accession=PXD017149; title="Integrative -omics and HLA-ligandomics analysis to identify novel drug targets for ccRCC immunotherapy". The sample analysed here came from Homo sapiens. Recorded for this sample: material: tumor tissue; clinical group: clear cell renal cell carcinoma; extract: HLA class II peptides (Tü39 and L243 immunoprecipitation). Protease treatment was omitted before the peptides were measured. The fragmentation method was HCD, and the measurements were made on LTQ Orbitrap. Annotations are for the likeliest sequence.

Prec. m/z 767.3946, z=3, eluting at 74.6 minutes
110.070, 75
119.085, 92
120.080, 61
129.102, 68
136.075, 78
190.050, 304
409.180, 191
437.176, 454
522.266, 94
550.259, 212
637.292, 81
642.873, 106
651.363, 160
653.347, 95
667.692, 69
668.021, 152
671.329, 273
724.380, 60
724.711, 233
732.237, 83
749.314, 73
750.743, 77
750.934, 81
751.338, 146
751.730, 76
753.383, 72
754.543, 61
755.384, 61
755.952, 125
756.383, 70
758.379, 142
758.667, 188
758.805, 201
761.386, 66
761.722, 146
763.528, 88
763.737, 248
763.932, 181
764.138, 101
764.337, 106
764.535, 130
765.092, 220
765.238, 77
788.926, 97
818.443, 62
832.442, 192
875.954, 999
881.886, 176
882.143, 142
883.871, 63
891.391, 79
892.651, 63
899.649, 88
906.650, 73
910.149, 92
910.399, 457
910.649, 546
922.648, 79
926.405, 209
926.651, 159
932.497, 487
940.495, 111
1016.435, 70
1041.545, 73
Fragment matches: 642.873 y10^2+; 788.926 y12^2+; 832.442 y13^2+; 875.954 y14^2+; 932.497 y15^2+; 667.692 y16^3+; 437.176 b4; 550.259 b5; 637.292 b6; 1016.435 b9; 940.495 y7-NH3; 1041.545 y8-NH3; 409.180 a4; 522.266 a5; 761.386 p-H2O^3+; 761.722 p-NH3^3+; 110.070 immonium H; 136.075 immonium Y; 668.021 y16^3+ M+1
Top hit: [Gln->pyro-Glu]-QTSHLSSYEIITPWRLTRE [fairly high, 90%]
Mods: cyclisation to pyroglutamate on the N-terminus; Molecular formula: C103H158N28O32; Calculated monoisotopic mass: 2299.1597 Da; Precursor error: +1.0 ppm; Intensity explained: 38%; Backbone bonds with an ion: 6 of 18; Measured neutral mass: 2299.162 Da; Stretches of unproven order: Q1-S3, Y8-E9, I10-E19